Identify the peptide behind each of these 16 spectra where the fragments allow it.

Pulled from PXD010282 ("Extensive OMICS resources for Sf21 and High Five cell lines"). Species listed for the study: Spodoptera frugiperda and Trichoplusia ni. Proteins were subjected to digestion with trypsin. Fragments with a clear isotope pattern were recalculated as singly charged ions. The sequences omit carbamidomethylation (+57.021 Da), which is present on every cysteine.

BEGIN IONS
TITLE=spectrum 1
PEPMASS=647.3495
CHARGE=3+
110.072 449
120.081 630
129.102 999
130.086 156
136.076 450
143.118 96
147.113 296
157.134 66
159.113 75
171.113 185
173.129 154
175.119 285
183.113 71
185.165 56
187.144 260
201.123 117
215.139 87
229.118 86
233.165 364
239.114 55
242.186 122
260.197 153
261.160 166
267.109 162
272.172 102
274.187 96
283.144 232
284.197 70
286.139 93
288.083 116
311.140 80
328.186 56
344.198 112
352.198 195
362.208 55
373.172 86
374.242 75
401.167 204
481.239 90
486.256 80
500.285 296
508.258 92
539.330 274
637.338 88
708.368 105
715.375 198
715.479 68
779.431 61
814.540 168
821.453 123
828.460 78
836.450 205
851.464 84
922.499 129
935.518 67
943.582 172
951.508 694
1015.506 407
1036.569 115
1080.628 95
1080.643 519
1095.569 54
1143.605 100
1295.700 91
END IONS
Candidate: LGDDLVALKPTMM[Oxidation]PAVPR - about even, 45%; or LGDDLVALKPTM[Oxidation]MPAVPR - about even, 45%
Peaks accounted for (top candidate): 143.12 a2; 171.11 b2; 175.12 y1; 272.17 y2; 286.14 b3; 373.17 a4; 401.17 b4; 508.26 y9(2+); 539.33 y5; 779.43 b8-H2O; 951.51 y9-CH4SO; 1015.51 y9; 1143.61 y10

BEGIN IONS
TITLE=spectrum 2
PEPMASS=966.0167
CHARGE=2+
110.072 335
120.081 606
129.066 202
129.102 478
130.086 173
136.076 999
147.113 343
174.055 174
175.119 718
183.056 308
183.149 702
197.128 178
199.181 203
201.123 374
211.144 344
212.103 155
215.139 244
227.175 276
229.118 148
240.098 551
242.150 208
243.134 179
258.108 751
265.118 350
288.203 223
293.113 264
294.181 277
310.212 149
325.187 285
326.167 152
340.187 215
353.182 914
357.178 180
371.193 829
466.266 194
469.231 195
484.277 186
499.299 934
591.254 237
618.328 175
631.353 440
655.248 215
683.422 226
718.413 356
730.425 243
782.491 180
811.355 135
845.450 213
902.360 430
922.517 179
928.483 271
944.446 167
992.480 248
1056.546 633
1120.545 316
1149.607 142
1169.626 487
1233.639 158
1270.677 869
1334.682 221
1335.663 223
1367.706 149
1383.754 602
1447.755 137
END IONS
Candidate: EQLLLTLQM[Oxidation]DVSQQLR - almost certain, 99%
Formula: C82H143N23O28S; Order taken from the database: E1-Q2, S12-Q14
Peaks accounted for: 175.12 y1; 240.10 b2-H2O; 258.11 b2; 288.20 y2; 353.18 b3-H2O; 371.19 b3; 466.27 b4-H2O; 484.28 b4; 631.35 y5; 730.43 y6; 845.45 y7; 922.52 b8-NH3; 928.48 y8-CH4SO; 992.48 y8; 1056.55 y9-CH4SO; 1120.55 y9; 1169.63 y10-CH4SO; 1233.64 y10; 1270.68 y11-CH4SO; 1334.68 y11; 1383.75 y12-CH4SO; 1447.76 y12

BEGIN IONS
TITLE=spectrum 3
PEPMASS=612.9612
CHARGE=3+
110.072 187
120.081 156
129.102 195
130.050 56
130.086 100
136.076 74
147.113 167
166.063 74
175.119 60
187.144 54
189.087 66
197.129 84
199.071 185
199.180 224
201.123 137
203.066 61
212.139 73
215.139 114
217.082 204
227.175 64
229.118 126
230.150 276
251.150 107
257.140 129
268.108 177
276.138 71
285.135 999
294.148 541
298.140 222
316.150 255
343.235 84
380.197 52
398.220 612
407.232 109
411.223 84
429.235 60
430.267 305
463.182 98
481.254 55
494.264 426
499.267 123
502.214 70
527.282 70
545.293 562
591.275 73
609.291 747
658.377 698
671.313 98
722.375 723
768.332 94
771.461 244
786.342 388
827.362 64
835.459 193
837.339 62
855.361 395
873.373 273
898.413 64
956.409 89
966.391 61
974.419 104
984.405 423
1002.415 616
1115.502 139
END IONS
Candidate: FHLTDGDSEIIDSLM[Oxidation]K - almost certain, 99%
Formula: C79H125N19O29S; Order taken from the database: F1-H2, D5-G6
Peaks accounted for: 110.07 immonium H; 120.08 immonium F; 129.10 y1-H2O; 130.09 y1-NH3; 147.11 y1; 187.14 int. LT-CO; 189.09 int. TD-CO; 197.13 int. LT-H2O; 199.07 int. TD-H2O; 199.18 int. II-CO; 201.12 int. SL; 203.07 int. DS; 215.14 int. LT; 217.08 int. TD; 227.18 int. II; 229.12 int. ID; 230.15 y2-CH4SO; 251.15 int. HL; 257.14 a2; 276.14 y2-H2O; 285.14 b2; 294.15 y2; 298.14 int. IDS-H2O; 316.15 int. IDS; 343.24 y3-CH4SO; 398.22 b3; 407.23 y3; 429.24 int. IIDS; 430.27 y4-CH4SO; 463.18 int. DSLM[Oxidation]; 481.25 b4-H2O; 494.26 y4; 499.27 b4; 545.29 y5-CH4SO; 591.28 y5-H2O; 609.29 y5; 658.38 y6-CH4SO; 671.31 b6; 722.38 y6; 768.33 b7-H2O; 771.46 y7-CH4SO; 786.34 b7; 835.46 y7; 855.36 b8-H2O; 873.37 b8; 974.42 a9; 984.41 b9-H2O; 1002.42 b9; 1115.50 b10

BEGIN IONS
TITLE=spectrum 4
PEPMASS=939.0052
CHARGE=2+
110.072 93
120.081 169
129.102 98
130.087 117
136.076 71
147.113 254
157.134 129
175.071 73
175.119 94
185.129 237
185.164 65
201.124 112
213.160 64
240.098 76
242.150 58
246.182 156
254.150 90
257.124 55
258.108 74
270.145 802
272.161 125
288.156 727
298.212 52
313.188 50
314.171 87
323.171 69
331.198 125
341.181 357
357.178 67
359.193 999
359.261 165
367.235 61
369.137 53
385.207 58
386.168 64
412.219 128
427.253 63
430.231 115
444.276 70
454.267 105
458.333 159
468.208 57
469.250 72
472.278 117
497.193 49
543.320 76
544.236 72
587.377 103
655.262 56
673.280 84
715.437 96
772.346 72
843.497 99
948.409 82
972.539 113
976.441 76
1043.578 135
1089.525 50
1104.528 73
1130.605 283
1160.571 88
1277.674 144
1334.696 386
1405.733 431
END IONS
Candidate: SSLAIAGFSAEQQEVLVK - almost certain, 99%
Formula: C83H137N21O28; Order taken from the database: V15-L16
Peaks accounted for: 120.08 immonium F; 129.10 y1-H2O; 130.09 y1-NH3; 147.11 y1; 157.13 int. LA-CO; 175.07 b2; 185.13 int. LA; 185.16 int. VL-CO; 201.12 int. SL; 213.16 int. VL; 240.10 int. EQ-H2O; 242.15 int. IAG; 246.18 y2; 254.15 int. SLA-H2O; 257.12 int. QQ; 258.11 int. EQ; 270.15 b3-H2O; 272.16 int. SLA; 288.16 b3; 298.21 int. LAI; 313.19 int. AIAG; 331.20 a4; 341.18 b4-H2O; 357.18 int. QEV; 359.19 b4; 386.17 int. EQQ; 454.27 b5-H2O; 458.33 y4; 472.28 b5; 587.38 y5; 715.44 y6; 843.50 y7; 972.54 y8; 1043.58 y9; 1130.61 y10; 1277.67 y11; 1334.70 y12; 1405.73 y13

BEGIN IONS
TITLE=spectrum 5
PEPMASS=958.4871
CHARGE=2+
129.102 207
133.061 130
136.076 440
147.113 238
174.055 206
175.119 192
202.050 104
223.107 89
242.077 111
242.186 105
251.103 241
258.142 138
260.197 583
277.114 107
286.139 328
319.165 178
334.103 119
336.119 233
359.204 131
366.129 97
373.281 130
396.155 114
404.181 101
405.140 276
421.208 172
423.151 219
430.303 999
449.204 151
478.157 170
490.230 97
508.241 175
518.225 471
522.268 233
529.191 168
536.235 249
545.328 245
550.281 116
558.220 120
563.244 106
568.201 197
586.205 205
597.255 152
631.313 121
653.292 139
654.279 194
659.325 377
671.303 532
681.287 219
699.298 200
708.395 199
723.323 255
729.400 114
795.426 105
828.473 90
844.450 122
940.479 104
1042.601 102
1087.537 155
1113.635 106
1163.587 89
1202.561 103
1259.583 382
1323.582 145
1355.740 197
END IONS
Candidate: VCTAEGGGAATLVVAGGGAAAR - highly likely, 90%
Formula: C78H134N26O28S; Order taken from the database: V1-E5, G6-A9, T11-L12, V14-A21
Peaks accounted for: 175.12 y1; 729.40 y9; 828.47 y10; 1042.60 y12; 1113.64 y13; 1355.74 y17

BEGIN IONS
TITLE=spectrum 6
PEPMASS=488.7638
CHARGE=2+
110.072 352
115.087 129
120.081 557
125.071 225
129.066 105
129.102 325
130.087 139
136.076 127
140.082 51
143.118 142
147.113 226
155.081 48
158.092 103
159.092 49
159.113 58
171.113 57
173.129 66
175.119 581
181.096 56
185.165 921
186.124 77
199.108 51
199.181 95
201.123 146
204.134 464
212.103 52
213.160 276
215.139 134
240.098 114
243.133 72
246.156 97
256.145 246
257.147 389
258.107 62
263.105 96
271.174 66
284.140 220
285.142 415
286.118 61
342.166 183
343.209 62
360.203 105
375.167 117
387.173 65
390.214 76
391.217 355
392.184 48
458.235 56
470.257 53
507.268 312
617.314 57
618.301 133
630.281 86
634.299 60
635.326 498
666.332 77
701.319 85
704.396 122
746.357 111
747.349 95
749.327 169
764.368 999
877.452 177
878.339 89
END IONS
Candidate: VLEQFNAR - highly likely, 85%; or VIEQFNAR - less likely, 15%
Formula: C43H69N13O13; Order taken from the database: none
Peaks accounted for (top candidate): 120.08 immonium F; 158.09 y1-NH3; 175.12 y1; 185.17 a2; 213.16 b2; 215.14 int. LE-CO; 240.10 int. EQ-H2O; 243.13 int. LE; 246.16 y2; 258.11 int. EQ; 360.20 y3; 470.26 b4; 507.27 y4; 618.30 y5-NH3; 635.33 y5; 746.36 y6-H2O; 747.35 y6-NH3; 764.37 y6; 877.45 y7

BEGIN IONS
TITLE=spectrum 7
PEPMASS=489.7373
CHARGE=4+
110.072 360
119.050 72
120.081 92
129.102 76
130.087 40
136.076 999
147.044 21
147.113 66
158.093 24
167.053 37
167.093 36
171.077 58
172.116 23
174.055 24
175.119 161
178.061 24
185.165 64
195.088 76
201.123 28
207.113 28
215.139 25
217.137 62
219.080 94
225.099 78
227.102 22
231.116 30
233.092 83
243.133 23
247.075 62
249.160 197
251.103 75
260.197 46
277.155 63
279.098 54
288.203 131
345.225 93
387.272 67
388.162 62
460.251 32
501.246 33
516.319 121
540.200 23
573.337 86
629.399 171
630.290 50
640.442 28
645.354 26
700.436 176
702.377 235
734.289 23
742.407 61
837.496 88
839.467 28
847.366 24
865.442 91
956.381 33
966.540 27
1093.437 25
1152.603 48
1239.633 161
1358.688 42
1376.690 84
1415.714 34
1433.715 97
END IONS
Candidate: YDMLGHSGEEHALELVR - almost certain, 99%
Formula: C84H130N24O28S; Order taken from the database: Y1-D2, M3-L4, G8-E9, L15-V16
Peaks accounted for: 110.07 immonium H; 136.08 immonium Y; 158.09 y1-NH3; 167.09 int. GH-CO; 175.12 y1; 195.09 int. GH; 215.14 int. LE-CO; 219.08 int. DM-CO; 225.10 int. HS; 243.13 int. LE; 247.08 int. DM; 251.10 a2; 279.10 b2; 387.27 y3; 516.32 y4; 629.40 y5; 700.44 y6; 837.50 y7; 966.54 y8; 1152.60 y10; 1239.63 y11; 1358.69 y12-H2O; 1376.69 y12; 1415.71 y13-H2O; 1433.72 y13

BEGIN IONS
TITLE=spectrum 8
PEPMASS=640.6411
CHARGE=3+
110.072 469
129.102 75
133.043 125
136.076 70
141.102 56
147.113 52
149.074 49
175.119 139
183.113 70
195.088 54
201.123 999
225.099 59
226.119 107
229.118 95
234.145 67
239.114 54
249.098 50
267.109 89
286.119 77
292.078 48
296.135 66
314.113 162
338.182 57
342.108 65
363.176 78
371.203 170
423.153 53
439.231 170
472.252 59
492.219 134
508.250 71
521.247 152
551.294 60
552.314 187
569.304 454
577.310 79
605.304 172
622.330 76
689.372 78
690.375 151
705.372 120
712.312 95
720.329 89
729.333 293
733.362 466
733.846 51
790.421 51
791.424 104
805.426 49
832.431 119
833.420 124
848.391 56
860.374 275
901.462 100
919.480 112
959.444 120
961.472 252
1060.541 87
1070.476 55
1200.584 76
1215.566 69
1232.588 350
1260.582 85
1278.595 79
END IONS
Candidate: DLPQHELQVMCPTHSK - almost certain, 99%
Formula: C81H130N24O26S2; Order taken from the database: D1-L2, P3-Q4, H5-E6
Peaks accounted for: 110.07 immonium H; 129.10 y1-H2O; 133.04 immonium C(cam); 147.11 y1; 201.12 a2; 225.10 int. HS; 226.12 int. PQ; 229.12 b2; 234.15 y2; 239.11 int. TH; 249.10 int. HE-H2O; 267.11 int. HE; 292.08 int. MC; 363.18 int. PQH; 371.20 y3; 472.25 y4; 492.22 int. PQHE; 508.25 int. QHEL; 551.29 y5-H2O; 569.30 y5; 605.30 int. PQHEL; 712.31 y6-NH3; 720.33 b6; 729.33 y6; 733.36 int. PQHELQ; 733.85 y12(2+); 833.42 b7; 860.37 y7; 959.44 y8; 961.47 b8; 1060.54 b9; 1070.48 y9-NH3; 1200.58 y10

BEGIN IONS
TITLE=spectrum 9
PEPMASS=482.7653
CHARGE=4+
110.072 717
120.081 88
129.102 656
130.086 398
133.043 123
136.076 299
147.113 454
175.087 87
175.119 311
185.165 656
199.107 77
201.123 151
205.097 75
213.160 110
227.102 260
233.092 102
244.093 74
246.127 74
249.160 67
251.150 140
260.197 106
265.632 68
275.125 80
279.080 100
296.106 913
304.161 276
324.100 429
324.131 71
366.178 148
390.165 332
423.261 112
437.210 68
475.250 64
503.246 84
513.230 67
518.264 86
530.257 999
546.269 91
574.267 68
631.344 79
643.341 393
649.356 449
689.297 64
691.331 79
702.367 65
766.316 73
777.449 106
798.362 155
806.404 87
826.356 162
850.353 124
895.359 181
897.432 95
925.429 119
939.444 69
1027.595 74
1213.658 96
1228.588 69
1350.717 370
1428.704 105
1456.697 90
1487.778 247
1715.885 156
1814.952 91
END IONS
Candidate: LVDLHHGEHLKPEYIK - almost certain, 99%
Formula: C89H138N24O24; Order taken from the database: D3-L4, G7-E8, H9-L10, P12-E13
Peaks accounted for: 110.07 immonium H; 129.10 y1-H2O; 130.09 y1-NH3; 136.08 immonium Y; 147.11 y1; 185.17 a2; 213.16 b2; 260.20 y2; 324.13 int. HGE; 366.18 int. DLH; 390.17 int. PEY; 423.26 y3; 518.26 int. KPEY; 631.34 y5-H2O; 649.36 y5; 777.45 y6; 1027.60 y8; 1213.66 y10; 1350.72 y11; 1487.78 y12; 1715.89 y14; 1814.95 y15

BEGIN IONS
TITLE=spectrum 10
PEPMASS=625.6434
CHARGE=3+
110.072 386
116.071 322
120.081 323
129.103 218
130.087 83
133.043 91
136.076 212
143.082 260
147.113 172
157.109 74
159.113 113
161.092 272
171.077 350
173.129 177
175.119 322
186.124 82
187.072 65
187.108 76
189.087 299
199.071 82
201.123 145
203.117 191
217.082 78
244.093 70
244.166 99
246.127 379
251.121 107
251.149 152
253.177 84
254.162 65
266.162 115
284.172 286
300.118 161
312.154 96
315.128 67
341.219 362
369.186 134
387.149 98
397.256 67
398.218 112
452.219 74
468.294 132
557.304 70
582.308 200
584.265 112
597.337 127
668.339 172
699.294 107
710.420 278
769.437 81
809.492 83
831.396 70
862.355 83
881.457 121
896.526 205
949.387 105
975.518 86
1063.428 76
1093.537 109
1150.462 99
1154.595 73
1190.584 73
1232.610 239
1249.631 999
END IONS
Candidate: STESIADQM[Oxidation]SVLEALHK - almost certain, 99%
Formula: C78H131N21O30S; Order taken from the database: S1-T2, E3-M9
Peaks accounted for: 110.07 immonium H; 129.10 y1-H2O; 130.09 y1-NH3; 147.11 y1; 161.09 a2; 171.08 b2-H2O; 189.09 b2; 266.16 y2-H2O; 284.17 y2; 300.12 b3-H2O; 315.13 int. ADQ; 387.15 b4-H2O; 397.26 y3; 468.29 y4; 597.34 y5; 710.42 y6; 809.49 y7; 896.53 y8; 1154.60 y10-NH3

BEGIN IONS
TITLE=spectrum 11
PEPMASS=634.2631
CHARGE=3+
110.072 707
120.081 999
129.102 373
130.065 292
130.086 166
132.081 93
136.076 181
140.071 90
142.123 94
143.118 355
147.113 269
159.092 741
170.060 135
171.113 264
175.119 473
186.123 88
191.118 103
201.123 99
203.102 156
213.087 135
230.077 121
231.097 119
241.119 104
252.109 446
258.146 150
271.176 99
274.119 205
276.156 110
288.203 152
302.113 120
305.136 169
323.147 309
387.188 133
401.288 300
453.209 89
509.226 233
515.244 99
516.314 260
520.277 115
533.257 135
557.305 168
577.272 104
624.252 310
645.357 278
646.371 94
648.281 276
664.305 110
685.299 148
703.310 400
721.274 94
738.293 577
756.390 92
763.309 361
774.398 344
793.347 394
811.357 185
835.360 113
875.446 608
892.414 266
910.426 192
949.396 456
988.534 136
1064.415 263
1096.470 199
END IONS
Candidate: HNAWDNVDWDDEQEK - almost certain, 99%
Formula: C81H109N23O31; Order taken from the database: H1-N2, E12-Q13
Peaks accounted for: 110.07 immonium H; 129.10 y1-H2O; 130.09 y1-NH3; 147.11 y1; 159.09 immonium W; 252.11 b2; 258.15 y2-H2O; 276.16 y2; 305.14 b3-H2O; 323.15 b3; 387.19 y3-NH3; 509.23 b4; 515.24 y4-H2O; 533.26 y4; 624.25 b5; 648.28 y5; 721.27 b6-NH3; 738.29 b6; 763.31 y6; 949.40 y7; 1064.42 y8

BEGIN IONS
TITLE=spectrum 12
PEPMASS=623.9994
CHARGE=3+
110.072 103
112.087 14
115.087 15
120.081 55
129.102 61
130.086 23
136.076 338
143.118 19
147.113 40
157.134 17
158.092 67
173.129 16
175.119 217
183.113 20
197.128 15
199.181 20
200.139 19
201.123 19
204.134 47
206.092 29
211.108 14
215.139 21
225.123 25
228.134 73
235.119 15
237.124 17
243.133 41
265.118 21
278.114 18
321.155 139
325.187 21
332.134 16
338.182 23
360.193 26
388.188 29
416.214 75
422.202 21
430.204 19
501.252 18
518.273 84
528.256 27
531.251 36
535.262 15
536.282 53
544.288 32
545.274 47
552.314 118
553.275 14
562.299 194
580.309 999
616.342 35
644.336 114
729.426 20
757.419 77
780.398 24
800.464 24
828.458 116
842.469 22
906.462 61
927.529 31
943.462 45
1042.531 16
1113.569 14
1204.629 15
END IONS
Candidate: GRTDTLLAVYNIHPDGK - almost certain, 99%
Formula: C82H132N24O26; Order taken from the database: G1-T3, P14-D15
Peaks accounted for: 110.07 immonium H; 112.09 immonium R-NH3; 129.10 y1-H2O; 130.09 y1-NH3; 136.08 immonium Y; 147.11 y1; 158.09 b3(2+); 204.13 y2; 416.21 y4; 430.20 b4; 528.26 int. YNIH; 531.25 b5; 535.26 y5-H2O; 553.28 y5; 616.34 a6; 644.34 b6; 729.43 a7; 757.42 b7; 780.40 y7; 800.46 a8; 828.46 b8; 927.53 b9; 943.46 y8; 1042.53 y9; 1113.57 y10; 1204.63 b11

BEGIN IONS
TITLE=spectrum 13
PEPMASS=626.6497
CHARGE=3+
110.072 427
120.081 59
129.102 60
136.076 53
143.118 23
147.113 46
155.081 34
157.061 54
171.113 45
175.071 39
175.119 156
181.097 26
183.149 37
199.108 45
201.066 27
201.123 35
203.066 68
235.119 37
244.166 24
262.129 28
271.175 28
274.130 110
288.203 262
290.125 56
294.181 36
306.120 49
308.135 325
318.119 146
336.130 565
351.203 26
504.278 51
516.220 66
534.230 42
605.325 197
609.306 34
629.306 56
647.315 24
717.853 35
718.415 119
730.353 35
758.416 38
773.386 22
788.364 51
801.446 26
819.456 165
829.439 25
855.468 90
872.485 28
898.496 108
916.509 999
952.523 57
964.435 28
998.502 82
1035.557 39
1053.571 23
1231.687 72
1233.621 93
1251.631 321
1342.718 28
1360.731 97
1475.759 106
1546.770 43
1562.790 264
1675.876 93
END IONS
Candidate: SDLSDEYRDQGLVRPK - highly likely, 90%
Formula: C79H128N24O29; Order taken from the database: S1-D2, Y7-R14
Peaks accounted for: 129.10 y1-H2O; 136.08 immonium Y; 147.11 y1; 175.07 a2; 203.07 b2; 244.17 y2; 773.39 y13-NH3(2+); 829.44 y14-H2O(2+); 1231.69 y10; 1342.72 y11-H2O; 1360.73 y11; 1475.76 y12; 1562.79 y13; 1675.88 y14

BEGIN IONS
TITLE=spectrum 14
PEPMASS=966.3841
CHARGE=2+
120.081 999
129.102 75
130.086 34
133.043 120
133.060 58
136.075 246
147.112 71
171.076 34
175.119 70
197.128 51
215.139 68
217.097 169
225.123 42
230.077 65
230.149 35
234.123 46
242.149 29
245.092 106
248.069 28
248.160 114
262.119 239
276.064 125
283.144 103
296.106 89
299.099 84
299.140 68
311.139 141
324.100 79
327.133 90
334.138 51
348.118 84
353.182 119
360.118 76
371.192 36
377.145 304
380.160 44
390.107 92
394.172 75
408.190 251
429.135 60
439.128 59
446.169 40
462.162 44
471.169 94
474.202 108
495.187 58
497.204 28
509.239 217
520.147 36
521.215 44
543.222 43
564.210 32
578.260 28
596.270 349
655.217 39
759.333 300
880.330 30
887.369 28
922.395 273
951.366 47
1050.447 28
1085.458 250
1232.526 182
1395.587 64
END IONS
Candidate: FNDCYFYYYSTCTK - almost certain, 99%
Formula: C89H114N18O27S2; Order taken from the database: F1-N2
Peaks accounted for: 120.08 immonium F; 129.10 y1-H2O; 130.09 y1-NH3; 133.04 immonium C(cam); 136.08 immonium Y; 147.11 y1; 230.08 int. ND; 230.15 y2-H2O; 234.12 a2; 245.09 b2-NH3; 248.07 int. DC-CO; 248.16 y2; 262.12 b2; 276.06 int. DC; 283.14 int. YF-CO; 296.11 int. CY-CO; 299.14 int. YY-CO; 311.14 int. YF; 324.10 int. CY; 327.13 int. YY; 360.12 b3-NH3; 377.15 b3; 390.11 int. NDC; 408.19 y3; 439.13 int. DCY; 471.17 int. CYF; 474.20 int. YFY; 509.24 y4; 520.15 b4-NH3; 578.26 y5-H2O; 596.27 y5; 759.33 y6; 922.40 y7; 1085.46 y8; 1232.53 y9; 1395.59 y10

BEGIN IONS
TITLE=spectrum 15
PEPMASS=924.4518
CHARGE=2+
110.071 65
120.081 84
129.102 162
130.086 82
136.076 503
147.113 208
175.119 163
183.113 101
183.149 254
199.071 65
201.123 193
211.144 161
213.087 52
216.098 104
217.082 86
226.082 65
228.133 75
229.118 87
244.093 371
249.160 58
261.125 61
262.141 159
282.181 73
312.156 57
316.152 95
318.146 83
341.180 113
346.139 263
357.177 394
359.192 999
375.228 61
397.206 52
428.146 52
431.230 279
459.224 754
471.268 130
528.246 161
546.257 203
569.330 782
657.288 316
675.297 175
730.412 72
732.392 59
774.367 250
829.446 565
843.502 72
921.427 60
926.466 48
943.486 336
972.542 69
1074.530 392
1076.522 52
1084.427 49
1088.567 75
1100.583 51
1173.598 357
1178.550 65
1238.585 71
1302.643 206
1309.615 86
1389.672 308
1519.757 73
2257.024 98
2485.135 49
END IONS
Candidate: [Gln->pyro-Glu]-QAYLSEVMNPYPLPDK - almost certain, 99%
Formula: C85H126N18O26S; Order taken from the database: Q1-Y3, P12-L13
Peaks accounted for: 129.10 y1-H2O; 130.09 y1-NH3; 136.08 immonium Y; 147.11 y1; 183.11 int. LS-H2O; 183.15 int. PL-CO; 199.07 int. SE-H2O; 201.12 int. LS; 211.14 int. PL; 213.09 int. PD; 217.08 int. SE; 229.12 int. EV; 261.13 int. PY; 262.14 y2; 316.15 int. SEV; 318.15 a3; 341.18 y3-H2O; 346.14 b3; 359.19 y3; 431.23 a4; 459.22 b4; 528.25 b5-H2O; 546.26 b5; 569.33 y5; 657.29 b6-H2O; 675.30 b6; 732.39 y6; 774.37 b7; 829.45 y7; 926.47 y8-NH3; 943.49 y8; 1074.53 y9; 1173.60 y10; 1302.64 y11; 1389.67 y12

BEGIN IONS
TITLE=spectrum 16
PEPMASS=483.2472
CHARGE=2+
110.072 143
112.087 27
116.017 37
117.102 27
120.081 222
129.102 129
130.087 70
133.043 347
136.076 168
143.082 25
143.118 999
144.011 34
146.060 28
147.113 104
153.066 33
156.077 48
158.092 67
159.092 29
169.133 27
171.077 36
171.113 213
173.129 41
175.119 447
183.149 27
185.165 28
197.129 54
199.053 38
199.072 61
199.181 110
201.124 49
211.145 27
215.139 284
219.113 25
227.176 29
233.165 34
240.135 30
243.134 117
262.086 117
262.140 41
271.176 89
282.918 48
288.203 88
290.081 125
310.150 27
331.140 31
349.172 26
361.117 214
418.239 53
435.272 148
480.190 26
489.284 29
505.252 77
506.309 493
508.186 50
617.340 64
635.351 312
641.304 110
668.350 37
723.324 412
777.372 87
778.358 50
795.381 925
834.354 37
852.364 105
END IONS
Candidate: AVCEAFIR - almost certain, 99%
Formula: C42H68N12O12S; Order taken from the database: A1-V2
Peaks accounted for: 112.09 immonium R-NH3; 120.08 immonium F; 133.04 immonium C(cam); 143.12 a2; 158.09 y1-NH3; 171.11 b2; 175.12 y1; 219.11 int. AF; 262.09 int. CE-CO; 271.18 y2-NH3; 288.20 y2; 290.08 int. CE; 331.14 b3; 361.12 int. CEA; 435.27 y3; 489.28 y4-NH3; 506.31 y4; 508.19 int. CEAF; 617.34 y5-H2O; 635.35 y5; 777.37 y6-H2O; 778.36 y6-NH3; 795.38 y6